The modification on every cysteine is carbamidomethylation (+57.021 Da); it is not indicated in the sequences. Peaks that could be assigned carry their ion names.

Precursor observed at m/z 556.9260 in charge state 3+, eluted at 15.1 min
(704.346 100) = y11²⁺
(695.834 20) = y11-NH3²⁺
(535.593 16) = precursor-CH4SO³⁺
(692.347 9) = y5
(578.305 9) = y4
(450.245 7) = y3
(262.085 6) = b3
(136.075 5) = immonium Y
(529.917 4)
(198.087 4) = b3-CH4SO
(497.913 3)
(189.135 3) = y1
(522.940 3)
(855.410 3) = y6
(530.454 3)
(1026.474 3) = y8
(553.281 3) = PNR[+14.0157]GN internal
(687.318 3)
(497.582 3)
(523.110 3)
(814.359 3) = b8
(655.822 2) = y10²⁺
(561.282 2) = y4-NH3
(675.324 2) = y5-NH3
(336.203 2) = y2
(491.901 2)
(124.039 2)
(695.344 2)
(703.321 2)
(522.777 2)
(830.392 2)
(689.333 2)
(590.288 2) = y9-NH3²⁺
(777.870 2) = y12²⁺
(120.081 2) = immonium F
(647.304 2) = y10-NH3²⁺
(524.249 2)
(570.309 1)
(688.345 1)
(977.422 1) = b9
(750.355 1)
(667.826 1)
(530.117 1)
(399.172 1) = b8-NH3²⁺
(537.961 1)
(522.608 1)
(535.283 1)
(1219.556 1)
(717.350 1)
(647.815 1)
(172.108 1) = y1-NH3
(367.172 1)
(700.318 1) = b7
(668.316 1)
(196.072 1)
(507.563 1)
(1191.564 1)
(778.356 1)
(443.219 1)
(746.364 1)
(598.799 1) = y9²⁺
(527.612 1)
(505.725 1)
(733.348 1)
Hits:
1. GGM[+15.9949]PNR[+14.0157]GNYNQNFR[+14.0157]	0.90
Modifications: oxidation on M3, methylation on R6 and methylation on R14
Matched intensity: 77%
Backbone bonds with an ion: 12 of 13
Residues the ladder does not order: none

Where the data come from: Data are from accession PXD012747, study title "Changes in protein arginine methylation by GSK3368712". The sample was obtained from Homo sapiens. Cleaved with trypsin. For these spectra the fragmentation method was HCD.